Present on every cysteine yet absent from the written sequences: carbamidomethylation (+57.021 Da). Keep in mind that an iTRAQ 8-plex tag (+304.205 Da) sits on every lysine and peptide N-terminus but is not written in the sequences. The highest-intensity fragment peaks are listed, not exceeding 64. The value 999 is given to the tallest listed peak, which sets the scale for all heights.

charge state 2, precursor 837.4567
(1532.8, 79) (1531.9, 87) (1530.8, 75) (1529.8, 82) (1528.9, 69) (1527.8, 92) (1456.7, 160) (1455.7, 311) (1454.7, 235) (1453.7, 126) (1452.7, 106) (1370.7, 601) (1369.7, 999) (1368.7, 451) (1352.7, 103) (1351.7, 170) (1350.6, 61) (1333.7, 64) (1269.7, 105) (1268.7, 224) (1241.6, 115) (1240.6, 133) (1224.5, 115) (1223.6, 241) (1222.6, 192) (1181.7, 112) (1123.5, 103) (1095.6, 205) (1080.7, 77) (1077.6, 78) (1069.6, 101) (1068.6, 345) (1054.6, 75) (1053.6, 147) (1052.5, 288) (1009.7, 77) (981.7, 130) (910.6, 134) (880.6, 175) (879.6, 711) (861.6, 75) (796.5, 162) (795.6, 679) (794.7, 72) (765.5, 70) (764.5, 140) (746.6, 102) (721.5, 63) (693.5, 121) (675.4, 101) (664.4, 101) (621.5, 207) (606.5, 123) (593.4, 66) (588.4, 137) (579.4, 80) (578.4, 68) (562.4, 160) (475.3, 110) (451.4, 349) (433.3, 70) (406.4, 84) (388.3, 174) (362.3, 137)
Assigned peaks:
| m/z | ion |
|---|---|
| 451.4 | y1 +K |
| 579.4 | y2 +Q |
| 795.6 | y4 +SE |
| 910.6 | y5 +D |
| 981.7 | y6 +A |
| 1068.6 | y7 +S |
| 1181.7 | y8 +L |
| 1268.7 | y9 +S |
| 406.4 | b1 +T |
| 606.5 | b3 +SL |
| 693.5 | b4 +S |
| 764.5 | b5 +A |
| 879.6 | b6 +D |
| 1095.6 | b8 +SE |
| 1223.6 | b9 +Q |
| 433.3 | y1-H2O |
| 562.4 | y2-NH3 |
| 475.3 | b2-H2O |
| 588.4 | b3-H2O |
| 675.4 | b4-H2O |
| 861.6 | b6-H2O |
| 1077.6 | b8-H2O |
| 578.4 | a3 |
| 765.5 | b5 13C |
| 796.5 | y4 13C |
| 880.6 | b6 13C |
| 1069.6 | y7 13C |
| 1224.5 | b9 13C |
| 1269.7 | y9 13C |
Best candidate: TSLSADSEQK (99%)
Modified residues: only the fixed ones; Elemental formula: C56[13C]14H120N18[15N]2O26; Cleavages seen: 8 of 9; Observed mass: 1672.899 Da; Residues the ladder does not order: S7-E8

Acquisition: In terms of species, the sample is from Rattus rattus. Sample details: material: INS-1E insulinoma cells; strain: INS-1E. Protease for the digest: trypsin. The mass spectrometer used was LTQ Orbitrap Velos, with CID as the fragmentation method. The fragment scans are low resolution (about ±0.5 m/z).